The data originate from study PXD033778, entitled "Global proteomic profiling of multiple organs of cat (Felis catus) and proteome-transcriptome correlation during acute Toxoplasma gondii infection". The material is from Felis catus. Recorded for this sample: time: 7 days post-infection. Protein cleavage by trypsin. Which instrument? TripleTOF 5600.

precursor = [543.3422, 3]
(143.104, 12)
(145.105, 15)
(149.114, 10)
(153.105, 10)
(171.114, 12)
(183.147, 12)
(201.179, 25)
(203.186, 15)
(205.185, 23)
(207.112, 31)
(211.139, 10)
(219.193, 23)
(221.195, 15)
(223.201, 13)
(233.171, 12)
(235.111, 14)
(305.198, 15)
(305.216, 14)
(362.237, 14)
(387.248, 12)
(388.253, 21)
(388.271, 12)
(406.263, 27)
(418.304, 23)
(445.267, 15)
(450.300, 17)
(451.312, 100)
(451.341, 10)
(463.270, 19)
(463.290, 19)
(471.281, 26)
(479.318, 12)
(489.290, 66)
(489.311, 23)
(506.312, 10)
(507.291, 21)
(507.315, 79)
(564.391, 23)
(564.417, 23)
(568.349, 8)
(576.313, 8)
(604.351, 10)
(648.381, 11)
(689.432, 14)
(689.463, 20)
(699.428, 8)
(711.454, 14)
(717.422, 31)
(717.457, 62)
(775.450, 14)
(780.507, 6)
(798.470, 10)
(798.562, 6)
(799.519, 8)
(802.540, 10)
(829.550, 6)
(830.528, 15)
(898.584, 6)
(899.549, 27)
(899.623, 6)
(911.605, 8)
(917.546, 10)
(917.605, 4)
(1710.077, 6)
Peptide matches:
1) [iTRAQ8plex]-TTPLLSFLK[iTRAQ8plex], probability 0.99
Precursor error: -7.5 ppm; Cleavages seen: 8 of 8; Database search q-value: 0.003; Taxon: Felis catus; Stretches of unproven order: none
Ion assignments: 406.263 -> b(1), 451.312 -> y(1), 479.318 -> a(2), 489.290 -> b(2)-H2O, 507.315 -> b(2), 564.391 -> y(2), 604.351 -> b(3), 699.428 -> b(4)-H2O, 711.454 -> y(3), 717.457 -> b(4), 780.507 -> y(4)-H2O, 830.528 -> b(5), 899.549 -> b(6)-H2O, 917.546 -> b(6)